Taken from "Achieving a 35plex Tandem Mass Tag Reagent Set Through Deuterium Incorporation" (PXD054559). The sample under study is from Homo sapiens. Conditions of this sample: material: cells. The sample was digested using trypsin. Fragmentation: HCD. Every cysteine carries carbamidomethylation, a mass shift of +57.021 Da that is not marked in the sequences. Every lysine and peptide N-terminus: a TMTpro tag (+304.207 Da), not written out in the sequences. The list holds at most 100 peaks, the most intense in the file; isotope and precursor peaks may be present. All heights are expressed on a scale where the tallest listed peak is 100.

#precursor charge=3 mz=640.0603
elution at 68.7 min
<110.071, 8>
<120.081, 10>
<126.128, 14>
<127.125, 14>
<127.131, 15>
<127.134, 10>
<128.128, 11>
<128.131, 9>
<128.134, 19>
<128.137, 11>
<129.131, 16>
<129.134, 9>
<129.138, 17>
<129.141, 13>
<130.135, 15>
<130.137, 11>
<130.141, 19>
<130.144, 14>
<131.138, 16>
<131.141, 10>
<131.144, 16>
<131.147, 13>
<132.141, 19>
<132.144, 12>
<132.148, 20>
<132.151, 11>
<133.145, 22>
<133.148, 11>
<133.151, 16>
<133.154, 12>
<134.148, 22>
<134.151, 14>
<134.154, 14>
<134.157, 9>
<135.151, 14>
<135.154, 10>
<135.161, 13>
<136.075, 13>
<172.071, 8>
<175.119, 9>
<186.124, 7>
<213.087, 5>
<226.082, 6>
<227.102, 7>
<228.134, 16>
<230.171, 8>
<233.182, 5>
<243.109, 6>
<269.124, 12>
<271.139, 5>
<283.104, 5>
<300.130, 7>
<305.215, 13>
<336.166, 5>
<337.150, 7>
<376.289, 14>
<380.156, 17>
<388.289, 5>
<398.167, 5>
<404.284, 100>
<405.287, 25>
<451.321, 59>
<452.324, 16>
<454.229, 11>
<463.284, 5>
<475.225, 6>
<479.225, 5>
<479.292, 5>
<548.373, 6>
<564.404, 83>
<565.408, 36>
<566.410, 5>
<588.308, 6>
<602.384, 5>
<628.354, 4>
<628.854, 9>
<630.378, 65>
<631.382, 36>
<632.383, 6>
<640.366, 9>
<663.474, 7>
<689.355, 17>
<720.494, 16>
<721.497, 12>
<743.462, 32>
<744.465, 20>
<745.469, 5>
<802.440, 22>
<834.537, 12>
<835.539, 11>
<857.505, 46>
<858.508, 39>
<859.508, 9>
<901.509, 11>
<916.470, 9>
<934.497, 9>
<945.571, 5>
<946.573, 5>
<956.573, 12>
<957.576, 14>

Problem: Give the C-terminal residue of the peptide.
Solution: That is lysine (K).

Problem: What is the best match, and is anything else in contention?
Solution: VPELNVQNGVLK [0.99]

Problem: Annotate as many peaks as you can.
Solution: 126.13 = tag reporter | 127.13 = tag reporter | 127.13 = tag reporter | 127.13 = tag reporter | 128.13 = tag reporter | 128.13 = tag reporter | 128.13 = tag reporter | 128.14 = tag reporter | 129.13 = tag reporter | 129.13 = tag reporter | 129.14 = tag reporter | 129.14 = tag reporter | 130.14 = tag reporter | 130.14 = tag reporter | 130.14 = tag reporter | 130.14 = tag reporter | 131.14 = tag reporter | 131.14 = tag reporter | 131.14 = tag reporter | 131.15 = tag reporter | 132.14 = tag reporter | 132.14 = tag reporter | 132.15 = tag reporter | 132.15 = tag reporter | 133.15 = tag reporter | 133.15 = tag reporter | 133.15 = tag reporter | 133.15 = tag reporter | 134.15 = tag reporter | 134.15 = tag reporter | 134.15 = tag reporter | 134.16 = tag reporter | 135.15 = tag reporter | 135.15 = tag reporter | 135.16 = tag reporter | 172.07 = int NG | 227.10 = int PE | 228.13 = int LN | 243.11 = int QN | 271.14 = int NGV | 300.13 = int QNG | 305.22 = cleaved tag | 376.29 = a1 | 404.28 = b1 | 405.29 = b1 M+1 | 451.32 = y1 | 452.32 = y1 M+1 | 454.23 = int PELN | 564.40 = y2 | 565.41 = y2 M+1 | 566.41 = y2 M+2 | 602.38 = a3 | 630.38 = b3 | 631.38 = b3 M+1 | 632.38 = b3 M+2 | 663.47 = y3 | 720.49 = y4 | 721.50 = y4 M+1 | 743.46 = b4 | 744.47 = b4 M+1 | 745.47 = b4 M+2 | 834.54 = y5 | 835.54 = y5 M+1 | 857.51 = b5 | 858.51 = b5 M+1 | 859.51 = b5 M+2 | 945.57 = y6-17 | 946.57 = y6-17 M+1 | 956.57 = b6 | 957.58 = b6 M+1